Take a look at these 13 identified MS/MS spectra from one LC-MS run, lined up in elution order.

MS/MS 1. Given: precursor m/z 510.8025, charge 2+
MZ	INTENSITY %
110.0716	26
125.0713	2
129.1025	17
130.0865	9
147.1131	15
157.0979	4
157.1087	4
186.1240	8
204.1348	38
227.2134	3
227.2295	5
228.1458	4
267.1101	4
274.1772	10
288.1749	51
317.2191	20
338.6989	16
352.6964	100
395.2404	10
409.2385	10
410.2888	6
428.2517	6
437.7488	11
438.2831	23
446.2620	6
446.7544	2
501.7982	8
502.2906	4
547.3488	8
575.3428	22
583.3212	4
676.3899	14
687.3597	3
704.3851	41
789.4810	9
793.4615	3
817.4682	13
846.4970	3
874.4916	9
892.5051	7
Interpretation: RAPLHEIGK
Reliability: 0.99
Lower-ranked matches: none
Intensity explained: 87% | Protein: RNA-binding protein NOB1 (nob1, I3ISV3)
Fragment matches: 110.0716 [H immonium]; 129.1025 [y1-H2O]; 130.0865 [y1-NH3]; 147.1131 [y1]; 186.1240 [y2-H2O]; 204.1348 [y2]; 228.1458 [b2]; 267.1101 [int(HE)]; 288.1749 [b5^2+]; 317.2191 [y3]; 352.6964 [b6^2+]; 409.2385 [b7^2+]; 410.2888 [a4]; 428.2517 [y4-H2O]; 437.7488 [b8^2+]; 438.2831 [b4]; 446.2620 [y4]; 501.7982 [precursor-H2O^2+]; 502.2906 [precursor-NH3^2+]; 547.3488 [a5]; 575.3428 [b5]; 583.3212 [y5]; 676.3899 [a6]; 687.3597 [b6-NH3]; 704.3851 [b6]; 793.4615 [y7]; 817.4682 [b7]; 846.4970 [a8]; 874.4916 [b8]

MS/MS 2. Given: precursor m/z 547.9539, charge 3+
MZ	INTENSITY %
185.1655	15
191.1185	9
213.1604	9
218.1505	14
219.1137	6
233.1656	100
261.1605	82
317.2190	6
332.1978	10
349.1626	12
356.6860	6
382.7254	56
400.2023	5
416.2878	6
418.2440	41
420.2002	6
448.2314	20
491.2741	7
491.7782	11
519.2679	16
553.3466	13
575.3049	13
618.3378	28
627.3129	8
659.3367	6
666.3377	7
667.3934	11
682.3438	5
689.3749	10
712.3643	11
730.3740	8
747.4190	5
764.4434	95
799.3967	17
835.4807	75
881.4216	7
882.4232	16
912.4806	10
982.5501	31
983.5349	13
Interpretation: KDQSSIALSHGELEK
Reliability: 0.90
Lower-ranked matches: none
Intensity explained: 12% | Protein: Myosin-9a isoform X1 (myh9a, A0A8M2BD16)
Fragment matches: 356.6860 [y6^2+]; 400.2023 [y7^2+]; 448.2314 [y8-NH3^2+]; 575.3049 [y5]; 627.3129 [b12^2+]; 659.3367 [b6]; 712.3643 [y6]; 730.3740 [b7]; 799.3967 [y7]; 912.4806 [y8]
Probably co-isolated: IFAPNHVVAK [z=2] - 218.1505 [y2]; 261.1605 [b2]; 317.2190 [y3]; 332.1978 [b3]; 416.2878 [y4]; 553.3466 [y5]; 667.3934 [y6]; 764.4434 [y7]; 835.4807 [y8]; 982.5501 [y9]

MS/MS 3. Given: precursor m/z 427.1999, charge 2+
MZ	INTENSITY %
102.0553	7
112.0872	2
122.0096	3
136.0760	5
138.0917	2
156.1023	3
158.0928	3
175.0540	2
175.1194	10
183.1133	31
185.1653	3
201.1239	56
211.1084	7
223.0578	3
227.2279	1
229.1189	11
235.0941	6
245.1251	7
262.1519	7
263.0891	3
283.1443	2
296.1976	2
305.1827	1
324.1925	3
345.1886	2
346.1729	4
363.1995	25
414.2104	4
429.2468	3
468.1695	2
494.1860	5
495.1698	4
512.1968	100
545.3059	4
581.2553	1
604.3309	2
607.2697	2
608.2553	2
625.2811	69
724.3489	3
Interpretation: EVIC[+45.9877]TSR
Reliability: 0.90
Lower-ranked matches: none
Protein: U6 snRNA-associated Sm-like protein LSm4 (lsm4, Q6P6E4)
Fragment matches: 102.0553 [a1]; 112.0872 [R-NH3 immonium]; 158.0928 [y1-NH3]; 175.1194 [y1]; 201.1239 [a2]; 211.1084 [b2-H2O]; 229.1189 [b2]; 235.0941 [int(IC[+45.9877]-CO)]; 245.1251 [y2-NH3]; 262.1519 [y2]; 263.0891 [int(IC[+45.9877])]; 324.1925 [b3-H2O]; 345.1886 [y3-H2O]; 346.1729 [y3-NH3]; 363.1995 [y3]; 494.1860 [y4-H2O]; 495.1698 [y4-NH3]; 512.1968 [y4]; 607.2697 [y5-H2O]; 608.2553 [y5-NH3]; 625.2811 [y5]; 724.3489 [y6]

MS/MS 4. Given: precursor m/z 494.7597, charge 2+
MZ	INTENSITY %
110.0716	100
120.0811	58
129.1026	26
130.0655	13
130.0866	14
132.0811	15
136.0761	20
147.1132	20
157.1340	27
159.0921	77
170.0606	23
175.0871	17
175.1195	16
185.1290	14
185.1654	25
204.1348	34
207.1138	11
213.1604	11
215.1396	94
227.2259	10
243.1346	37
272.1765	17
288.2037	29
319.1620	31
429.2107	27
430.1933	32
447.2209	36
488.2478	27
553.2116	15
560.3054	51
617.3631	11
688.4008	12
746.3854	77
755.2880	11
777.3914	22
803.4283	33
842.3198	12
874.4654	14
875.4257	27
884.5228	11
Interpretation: LEWLQDGK
Reliability: 0.99
Lower-ranked matches: none
Intensity explained: 51% | Protein: DNA mismatch repair protein (msh6, Q803S7)
Fragment matches: 129.1026 [y1-H2O]; 130.0866 [y1-NH3]; 147.1132 [y1]; 159.0921 [W immonium]; 204.1348 [y2]; 215.1396 [a2]; 243.1346 [b2]; 319.1620 [y3]; 429.2107 [b3]; 430.1933 [y4-NH3]; 447.2209 [y4]; 560.3054 [y5]; 746.3854 [y6]; 875.4257 [y7]
Probably co-isolated: LADALTDLR [z=2] - 175.1195 [y1]; 185.1290 [b2]; 288.2037 [y2]; 617.3631 [y5]; 688.4008 [y6]; 803.4283 [y7]; 874.4654 [y8]

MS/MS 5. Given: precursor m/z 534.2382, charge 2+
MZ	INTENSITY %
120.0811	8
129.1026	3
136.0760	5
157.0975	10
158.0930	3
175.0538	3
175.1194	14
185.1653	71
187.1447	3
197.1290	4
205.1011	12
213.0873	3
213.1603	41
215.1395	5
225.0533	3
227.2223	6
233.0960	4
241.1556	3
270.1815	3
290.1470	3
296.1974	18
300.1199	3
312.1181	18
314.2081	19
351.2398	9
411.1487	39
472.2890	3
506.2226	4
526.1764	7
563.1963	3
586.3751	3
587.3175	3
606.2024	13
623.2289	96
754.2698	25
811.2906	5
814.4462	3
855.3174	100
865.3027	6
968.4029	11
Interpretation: VLTMPDSC[+45.9877]R
Reliability: 0.90
Lower-ranked matches: none
Protein: 26S proteasome non-ATPase regulatory subunit 1 (psmd1, F1QK93)
Fragment matches: 158.0930 [y1-NH3]; 175.1194 [y1]; 185.1653 [a2]; 187.1447 [int(LT-CO)]; 197.1290 [int(LT-H2O)]; 205.1011 [int(TM-CO)]; 213.0873 [int(PD)]; 213.1603 [b2]; 215.1395 [int(LT)]; 233.0960 [int(TM)]; 296.1974 [b3-H2O]; 300.1199 [int(PDS)]; 312.1181 [y5^2+]; 314.2081 [b3]; 411.1487 [y3]; 526.1764 [y4]; 606.2024 [y5-NH3]; 623.2289 [y5]; 754.2698 [y6]; 855.3174 [y7]; 968.4029 [y8]

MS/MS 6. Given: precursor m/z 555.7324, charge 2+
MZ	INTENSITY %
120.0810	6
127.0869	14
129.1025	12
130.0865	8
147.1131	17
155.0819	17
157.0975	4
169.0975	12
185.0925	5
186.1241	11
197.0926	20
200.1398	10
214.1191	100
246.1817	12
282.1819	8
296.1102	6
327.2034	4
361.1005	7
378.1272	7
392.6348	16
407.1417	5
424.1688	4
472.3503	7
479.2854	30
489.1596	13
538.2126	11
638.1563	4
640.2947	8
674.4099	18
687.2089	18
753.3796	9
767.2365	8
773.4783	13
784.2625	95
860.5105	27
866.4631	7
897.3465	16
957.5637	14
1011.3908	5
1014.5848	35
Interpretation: VNLPC[+45.9877]NQC[+45.9877]K
Reliability: 0.90
Lower-ranked matches: none
Protein: Transcription factor IIIA (gtf3ab, F1R8L4)
Fragment matches: 129.1025 [y1-H2O]; 130.0865 [y1-NH3]; 147.1131 [y1]; 186.1241 [a2]; 197.0926 [b2-NH3]; 214.1191 [b2]; 296.1102 [y2]; 327.2034 [b3]; 361.1005 [int(PC[+45.9877]N)]; 392.6348 [y6^2+]; 407.1417 [y3-NH3]; 424.1688 [y3]; 489.1596 [int(PC[+45.9877]NQ)]; 538.2126 [y4]; 638.1563 [int(PC[+45.9877]NQC[+45.9877])]; 687.2089 [y5]; 767.2365 [y6-NH3]; 784.2625 [y6]; 897.3465 [y7]; 1011.3908 [y8]

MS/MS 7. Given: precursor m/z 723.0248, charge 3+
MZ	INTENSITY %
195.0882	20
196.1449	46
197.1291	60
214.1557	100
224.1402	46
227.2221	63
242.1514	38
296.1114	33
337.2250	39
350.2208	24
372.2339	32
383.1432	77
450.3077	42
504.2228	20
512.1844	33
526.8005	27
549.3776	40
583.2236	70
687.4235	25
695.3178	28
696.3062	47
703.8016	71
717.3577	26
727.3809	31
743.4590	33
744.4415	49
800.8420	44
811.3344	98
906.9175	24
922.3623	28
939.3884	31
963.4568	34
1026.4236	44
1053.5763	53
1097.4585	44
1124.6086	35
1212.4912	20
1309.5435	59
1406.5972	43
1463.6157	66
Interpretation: QLIIVHGPPDASQDLAESC[+45.9877]K
Reliability: 0.90
Lower-ranked matches: none
Protein: Cleavage and polyadenylation specificity factor subunit 2 (cpsf2, Q6DHE5)
Fragment matches: 195.0882 [int(HG)]; 214.1557 [a2]; 224.1402 [b2-H2O]; 242.1514 [b2]; 296.1114 [y2]; 337.2250 [b3-H2O]; 350.2208 [int(IVH)]; 372.2339 [b7-H2O^2+]; 383.1432 [y3]; 450.3077 [b4-H2O]; 512.1844 [y4]; 526.8005 [b10-H2O^2+]; 549.3776 [b5-H2O]; 583.2236 [y5]; 687.4235 [b6-NH3]; 696.3062 [y6]; 703.8016 [y13^2+]; 727.3809 [b14-H2O^2+]; 743.4590 [b7-H2O]; 744.4415 [b7-NH3]; 800.8420 [y15^2+]; 811.3344 [y7]; 906.9175 [y17^2+]; 922.3623 [y8-NH3]; 939.3884 [y8]; 963.4568 [y18^2+]; 1026.4236 [y9]; 1053.5763 [b10-NH3]; 1097.4585 [y10]; 1124.6086 [b11-NH3]; 1212.4912 [y11]; 1309.5435 [y12]; 1406.5972 [y13]; 1463.6157 [y14]

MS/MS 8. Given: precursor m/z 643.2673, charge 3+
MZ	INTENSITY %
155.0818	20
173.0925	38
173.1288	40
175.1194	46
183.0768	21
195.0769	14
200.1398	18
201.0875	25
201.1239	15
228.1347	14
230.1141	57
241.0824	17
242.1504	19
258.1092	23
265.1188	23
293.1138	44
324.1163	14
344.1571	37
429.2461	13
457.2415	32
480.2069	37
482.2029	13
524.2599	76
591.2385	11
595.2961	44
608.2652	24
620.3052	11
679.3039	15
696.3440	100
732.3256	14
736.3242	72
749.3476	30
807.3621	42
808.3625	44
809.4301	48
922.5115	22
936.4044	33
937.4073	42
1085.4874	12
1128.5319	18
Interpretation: EAYEC[+45.9877]GTGC[+45.9877]LLTAPHDR
Reliability: 0.90
Lower-ranked matches: none
Protein: Zinc finger CCCH-type-containing 7Bb (zc3h7bb, E7F4T4)
Fragment matches: 173.0925 [a2]; 175.1194 [y1]; 183.0768 [b2-H2O]; 201.0875 [b2]; 524.2599 [y4]; 595.2961 [y5]; 696.3440 [y6]; 809.4301 [y7]; 922.5115 [y8]; 1128.5319 [y10]

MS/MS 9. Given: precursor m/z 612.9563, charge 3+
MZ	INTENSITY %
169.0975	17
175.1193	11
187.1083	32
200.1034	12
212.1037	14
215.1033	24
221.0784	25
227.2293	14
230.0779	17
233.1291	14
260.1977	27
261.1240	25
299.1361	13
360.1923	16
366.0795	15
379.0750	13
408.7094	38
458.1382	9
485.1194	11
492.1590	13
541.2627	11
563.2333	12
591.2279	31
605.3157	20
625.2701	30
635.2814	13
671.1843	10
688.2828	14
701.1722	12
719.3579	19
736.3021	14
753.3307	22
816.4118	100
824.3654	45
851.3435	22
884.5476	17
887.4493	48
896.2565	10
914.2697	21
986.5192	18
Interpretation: VC[+45.9877]GGDLPYVAPNSLEEK
Reliability: 0.90
Lower-ranked matches: none
Protein: Atlastin-3 isoform X1 (atl3, A0AC58H670)
Fragment matches: 221.0784 [a2]; 230.0779 [int(GGD)]; 299.1361 [int(PNS)]; 360.1923 [int(PYV)]; 379.0750 [int(C[+45.9877]GGD)]; 408.7094 [y7^2+]; 541.2627 [int(PNSLE)]; 563.2333 [a6]; 591.2279 [b6]; 605.3157 [y5]; 688.2828 [b7]; 719.3579 [y6]; 816.4118 [y7]; 851.3435 [b8]; 887.4493 [y8]; 986.5192 [y9]

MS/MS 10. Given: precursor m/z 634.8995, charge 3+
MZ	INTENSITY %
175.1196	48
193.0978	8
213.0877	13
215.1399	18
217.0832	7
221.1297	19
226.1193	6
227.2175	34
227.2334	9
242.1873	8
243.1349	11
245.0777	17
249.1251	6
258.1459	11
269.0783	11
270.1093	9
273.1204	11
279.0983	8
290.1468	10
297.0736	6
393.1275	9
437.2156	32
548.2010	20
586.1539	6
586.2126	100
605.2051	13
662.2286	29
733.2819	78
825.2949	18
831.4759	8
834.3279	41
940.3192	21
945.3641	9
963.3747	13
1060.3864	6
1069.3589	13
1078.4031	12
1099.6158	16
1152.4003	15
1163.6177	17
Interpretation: KDC[+45.9877]PDGYDETFC[+45.9877]FDR
Reliability: 0.90
Lower-ranked matches: none
Protein: Uncharacterized protein si:dkey-88l16.3 isoform X1 (si:dkey-88l16.3, A0AC58GLH5)
Fragment matches: 175.1196 [y1]; 213.0877 [int(PD)]; 217.0832 [int(DE-CO)]; 221.1297 [int(TF-CO)]; 226.1193 [b2-H2O]; 245.0777 [int(DE)]; 249.1251 [int(TF)]; 269.0783 [int(FC[+45.9877]-CO)]; 270.1093 [int(PDG)]; 273.1204 [y2-NH3]; 279.0983 [int(YD)]; 290.1468 [y2]; 297.0736 [int(FC[+45.9877])]; 393.1275 [b3]; 437.2156 [y3]; 548.2010 [int(PDGYD)]; 586.2126 [y4]; 605.2051 [b5]; 662.2286 [b6]; 733.2819 [y5]; 825.2949 [b7]; 834.3279 [y6]; 940.3192 [b8]; 945.3641 [y7-H2O]; 963.3747 [y7]; 1060.3864 [y8-H2O]; 1069.3589 [b9]; 1078.4031 [y8]; 1152.4003 [b10-H2O]

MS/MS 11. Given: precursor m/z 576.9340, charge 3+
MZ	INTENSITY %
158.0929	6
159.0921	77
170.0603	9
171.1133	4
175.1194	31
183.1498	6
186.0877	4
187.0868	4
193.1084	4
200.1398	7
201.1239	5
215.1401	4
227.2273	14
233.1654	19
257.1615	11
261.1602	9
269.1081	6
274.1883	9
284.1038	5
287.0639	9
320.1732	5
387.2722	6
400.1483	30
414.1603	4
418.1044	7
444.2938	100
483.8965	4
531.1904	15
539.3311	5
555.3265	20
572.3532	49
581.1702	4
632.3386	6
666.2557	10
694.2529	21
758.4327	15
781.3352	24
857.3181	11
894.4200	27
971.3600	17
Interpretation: LC[+45.9877]HMYYNWQGIVR
Reliability: 0.90
Lower-ranked matches: none
Protein: Piwi-like protein 1 (piwil1, Q8UVX0)
Fragment matches: 158.0929 [y1-NH3]; 159.0921 [W immonium]; 171.1133 [int(GI)]; 175.1194 [y1]; 186.0877 [int(QG)]; 257.1615 [y2-NH3]; 269.1081 [int(HM)]; 274.1883 [y2]; 287.0639 [int(C[+45.9877]H)]; 387.2722 [y3]; 400.1483 [b3]; 418.1044 [int(C[+45.9877]HM)]; 444.2938 [y4]; 531.1904 [b4]; 555.3265 [y5-NH3]; 572.3532 [y5]; 581.1702 [int(C[+45.9877]HMY)]; 666.2557 [a5]; 694.2529 [b5]; 758.4327 [y6]; 857.3181 [b6]; 971.3600 [b7]

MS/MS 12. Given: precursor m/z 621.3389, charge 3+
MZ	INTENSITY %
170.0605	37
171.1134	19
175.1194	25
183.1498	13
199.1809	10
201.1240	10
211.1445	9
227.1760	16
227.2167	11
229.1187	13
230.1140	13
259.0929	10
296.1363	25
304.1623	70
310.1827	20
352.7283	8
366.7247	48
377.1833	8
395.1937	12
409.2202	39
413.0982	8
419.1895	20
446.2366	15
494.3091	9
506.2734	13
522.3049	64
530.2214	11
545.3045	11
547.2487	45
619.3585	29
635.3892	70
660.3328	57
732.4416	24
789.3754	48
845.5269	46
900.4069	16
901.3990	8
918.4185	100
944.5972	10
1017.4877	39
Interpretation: GTHIIIPLVEELQDER
Reliability: 0.99
Lower-ranked matches: none
Intensity explained: 82% | Protein: Protein-glutamine gamma-glutamyltransferase K (tgm1l1, A0ACD6B7Y3)
Fragment matches: 175.1194 [y1]; 183.1498 [int(IP-CO)]; 199.1809 [int(II-CO)]; 201.1240 [int(VE-CO)]; 211.1445 [int(IP)]; 227.1760 [int(II)]; 229.1187 [int(VE)]; 259.0929 [int(EE)]; 296.1363 [b3]; 304.1623 [y2]; 366.7247 [b7^2+]; 395.1937 [y6^2+]; 409.2202 [b4]; 419.1895 [y3]; 494.3091 [a5]; 522.3049 [b5]; 530.2214 [y4-NH3]; 547.2487 [y4]; 635.3892 [b6]; 660.3328 [y5]; 732.4416 [b7]; 789.3754 [y6]; 845.5269 [b8]; 900.4069 [y7-H2O]; 901.3990 [y7-NH3]; 918.4185 [y7]; 944.5972 [b9]; 1017.4877 [y8]

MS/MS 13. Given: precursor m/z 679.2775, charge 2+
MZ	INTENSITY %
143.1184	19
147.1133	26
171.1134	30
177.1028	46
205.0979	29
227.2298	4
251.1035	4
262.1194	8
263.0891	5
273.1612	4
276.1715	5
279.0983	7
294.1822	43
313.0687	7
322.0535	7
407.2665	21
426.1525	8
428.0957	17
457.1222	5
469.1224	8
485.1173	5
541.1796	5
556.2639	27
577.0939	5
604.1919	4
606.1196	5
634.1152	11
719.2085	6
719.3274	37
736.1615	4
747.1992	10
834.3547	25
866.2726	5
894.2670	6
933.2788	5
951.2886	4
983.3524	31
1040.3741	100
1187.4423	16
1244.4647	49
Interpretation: LGFGC[+45.9877]DYC[+45.9877]LFK
Reliability: 0.90
Lower-ranked matches: none
Protein: Eukaryotic translation initiation factor 4E family member 1c isoform X1 (eif4e1c, A0AC58H109)
Fragment matches: 143.1184 [a2]; 147.1133 [y1]; 171.1134 [b2]; 177.1028 [int(GF-CO)]; 205.0979 [int(GF)]; 251.1035 [int(DY-CO)]; 262.1194 [int(GFG)]; 263.0891 [int(C[+45.9877]L)]; 276.1715 [y2-H2O]; 279.0983 [int(DY)]; 294.1822 [y2]; 313.0687 [int(YC[+45.9877])]; 322.0535 [int(GC[+45.9877]D)]; 407.2665 [y3]; 426.1525 [int(YC[+45.9877]L)]; 428.0957 [int(C[+45.9877]DY)]; 469.1224 [int(FGC[+45.9877]D)]; 485.1173 [int(GC[+45.9877]DY)]; 541.1796 [int(DYC[+45.9877]L)]; 556.2639 [y4]; 577.0939 [int(C[+45.9877]DYC[+45.9877])]; 719.3274 [y5]; 834.3547 [y6]; 933.2788 [b8-H2O]; 951.2886 [b8]; 983.3524 [y7]; 1040.3741 [y8]; 1187.4423 [y9]; 1244.4647 [y10]

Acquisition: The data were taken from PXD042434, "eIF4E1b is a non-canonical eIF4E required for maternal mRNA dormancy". This one is from Danio rerio. Digestion enzyme: trypsin. The spectra were recorded with HCD fragmentation.